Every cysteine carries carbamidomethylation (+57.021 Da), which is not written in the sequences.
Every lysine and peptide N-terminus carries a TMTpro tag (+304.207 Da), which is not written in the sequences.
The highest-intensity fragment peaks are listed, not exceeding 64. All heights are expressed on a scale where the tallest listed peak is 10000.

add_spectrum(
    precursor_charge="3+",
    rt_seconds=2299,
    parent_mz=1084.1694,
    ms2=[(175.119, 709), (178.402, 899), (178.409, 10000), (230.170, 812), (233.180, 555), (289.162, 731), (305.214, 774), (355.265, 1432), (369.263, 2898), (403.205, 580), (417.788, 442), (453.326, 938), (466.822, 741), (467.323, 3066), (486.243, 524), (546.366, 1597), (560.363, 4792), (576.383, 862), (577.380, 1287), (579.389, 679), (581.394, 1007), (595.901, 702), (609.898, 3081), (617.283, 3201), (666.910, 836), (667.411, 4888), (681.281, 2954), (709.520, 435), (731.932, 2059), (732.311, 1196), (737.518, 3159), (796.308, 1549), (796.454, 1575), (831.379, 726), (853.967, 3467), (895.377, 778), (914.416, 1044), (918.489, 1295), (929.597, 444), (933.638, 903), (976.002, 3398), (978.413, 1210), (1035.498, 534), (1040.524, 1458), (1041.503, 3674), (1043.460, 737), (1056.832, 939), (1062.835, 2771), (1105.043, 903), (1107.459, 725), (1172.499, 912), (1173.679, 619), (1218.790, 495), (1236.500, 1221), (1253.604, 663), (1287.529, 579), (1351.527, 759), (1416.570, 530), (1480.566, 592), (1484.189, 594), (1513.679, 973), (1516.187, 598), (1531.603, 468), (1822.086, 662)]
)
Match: KPVWVDEEDEDEEM(+15.99)VDMM(+15.99)NNR [65%] / KPVWVDEEDEDEEM(+15.99)VDM(+15.99)MNNR [35%]
Peak identities (best match):
667.41 b6^2
560.36 b4^2
853.97 b9^2
976.00 b11^2
617.28 y5-CH4SO
737.52 b1
609.90 b5^2
467.32 b3^2
681.28 y5
369.26 b1^2
1062.84 parent-CH4SO^3
731.93 b7^2
796.45 b8^2
796.31 y6
1040.52 b12^2
918.49 b10^2
1236.50 y10-CH4SO
978.41 y8-CH4SO
732.31 y6-CH4SO
933.64 b3
1105.04 b13^2
895.38 y7
305.21 tag ion
1351.53 y11-CH4SO
289.16 y2
831.38 y7-CH4SO
1107.46 y9-CH4SO
175.12 y1
1480.57 y12-CH4SO
403.21 y3
486.24 y4-CH4SO
1218.79 b5
417.79 b2^2
709.52 a1

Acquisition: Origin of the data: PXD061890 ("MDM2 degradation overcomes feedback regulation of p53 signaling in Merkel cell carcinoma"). Sample species: Homo sapiens. Cleaved with trypsin. Mass spectrometer Orbitrap Fusion Lumos, fragmentation HCD.